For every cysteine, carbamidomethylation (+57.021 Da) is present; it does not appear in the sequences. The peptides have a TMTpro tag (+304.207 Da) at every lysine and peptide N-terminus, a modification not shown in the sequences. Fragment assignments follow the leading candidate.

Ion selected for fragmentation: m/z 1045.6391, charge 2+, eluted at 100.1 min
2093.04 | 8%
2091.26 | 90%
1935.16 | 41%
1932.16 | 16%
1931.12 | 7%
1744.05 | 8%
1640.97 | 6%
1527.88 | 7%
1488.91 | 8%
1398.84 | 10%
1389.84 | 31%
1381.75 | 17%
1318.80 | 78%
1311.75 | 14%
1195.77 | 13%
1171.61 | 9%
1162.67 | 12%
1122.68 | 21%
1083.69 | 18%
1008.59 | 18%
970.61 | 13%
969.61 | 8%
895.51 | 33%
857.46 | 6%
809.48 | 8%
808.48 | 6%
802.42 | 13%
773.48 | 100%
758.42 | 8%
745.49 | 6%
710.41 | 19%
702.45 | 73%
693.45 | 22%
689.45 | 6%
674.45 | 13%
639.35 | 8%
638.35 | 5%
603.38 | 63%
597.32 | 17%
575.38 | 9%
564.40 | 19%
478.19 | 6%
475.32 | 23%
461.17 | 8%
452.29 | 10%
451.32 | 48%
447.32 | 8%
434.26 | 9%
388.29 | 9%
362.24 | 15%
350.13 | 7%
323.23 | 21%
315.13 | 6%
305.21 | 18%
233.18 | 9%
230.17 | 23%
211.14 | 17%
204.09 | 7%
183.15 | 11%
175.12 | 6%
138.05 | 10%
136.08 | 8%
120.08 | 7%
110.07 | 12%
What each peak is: b5 = 773.48 | b4 = 702.45 | b3 = 603.38 | y1 = 451.32 | y5 = 895.51 | b2 = 475.32 | y3 = 693.45 | y2 = 564.40 | tag ion = 305.21 | y6 = 1008.59 | b1 = 362.24 | a4 = 674.45 | b9 = 1195.77 | a3 = 575.38 | b7 = 969.61 | a2 = 447.32 | a5 = 745.49 | y4 = 808.48
Sequence: GLQVAPVLLSDELK, probability 99%
Theoretical neutral mass: 2089.2644 Da
Mass error: -0.4 ppm
Intensity explained: 42%
Bonds covered: 12 of 13
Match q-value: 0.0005
Measured neutral mass: 2089.264 Da
Order taken from the database: P6-V7
Probably co-isolated: EYLPIGGLADFCK, charge 2, m/z 1046.08; its peaks: b2 = 597.32 | b3 = 710.41 | y3 = 758.42 | y8 = 1171.61 | y10 = 1381.75

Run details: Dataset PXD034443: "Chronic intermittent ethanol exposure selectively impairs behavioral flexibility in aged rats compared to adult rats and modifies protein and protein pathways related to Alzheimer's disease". Origin (species): Rattus norvegicus. Proteins were cut into peptides with trypsin. Recorded on Q Exactive HF.